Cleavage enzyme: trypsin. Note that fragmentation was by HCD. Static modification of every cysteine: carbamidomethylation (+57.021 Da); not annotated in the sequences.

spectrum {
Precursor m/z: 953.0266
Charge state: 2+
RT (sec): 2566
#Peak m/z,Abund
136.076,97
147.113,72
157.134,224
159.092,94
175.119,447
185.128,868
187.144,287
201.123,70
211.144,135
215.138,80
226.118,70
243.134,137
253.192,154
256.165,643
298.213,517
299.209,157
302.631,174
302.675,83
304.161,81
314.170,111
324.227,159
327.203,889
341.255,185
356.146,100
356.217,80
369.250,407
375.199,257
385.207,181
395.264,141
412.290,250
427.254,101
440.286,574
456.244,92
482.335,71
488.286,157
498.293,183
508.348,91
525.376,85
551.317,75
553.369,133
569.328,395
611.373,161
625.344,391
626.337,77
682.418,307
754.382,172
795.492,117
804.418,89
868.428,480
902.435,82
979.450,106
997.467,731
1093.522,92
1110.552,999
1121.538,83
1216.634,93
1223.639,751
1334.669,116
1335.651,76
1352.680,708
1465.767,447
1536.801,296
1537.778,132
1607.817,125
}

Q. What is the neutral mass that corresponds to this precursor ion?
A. 1904.039 Da, i.e. (m/z − 1.00728) × 2.

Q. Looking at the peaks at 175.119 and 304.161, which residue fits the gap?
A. Difference 129.042, in line with glutamate (E) (residue mass 129.043).

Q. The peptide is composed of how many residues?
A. Its length is 17 residues.

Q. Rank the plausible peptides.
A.
1. IALAALEILENEHLAER [confident, 99%]

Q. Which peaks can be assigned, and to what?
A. y1 175.119, y2 304.161, y3 375.199, y4 488.286, y5 625.344, y6 754.382, y7 868.428, y8 997.467, y9 1110.552, y10 1223.639, y11 1352.680, y12 1465.767, y13 1536.801, y14²⁺ 804.418, b2 185.128, b3 298.213, b4 369.250, b5 440.286, b6 553.369, b7 682.418, b8 795.492, y8-H2O 979.450, y9-NH3 1093.522, y11-H2O 1334.669, y11-NH3 1335.651, a2 157.134, a4 341.255, a5 412.290, a6 525.376, internal LE-CO 215.138, internal LE 243.134, internal ALA 256.165, internal ALE 314.170, internal ALAA 327.203, internal LEI 356.217, internal AALE 385.207, internal ALEI 427.254

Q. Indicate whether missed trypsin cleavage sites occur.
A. Zero.

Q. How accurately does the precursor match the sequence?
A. The m/z calculates to 953.0256, so the error is +1.0 ppm.

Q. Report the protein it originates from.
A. Ornithine aminotransferase (EmuJ_001032200, U6I0U1), residues 304 to 320.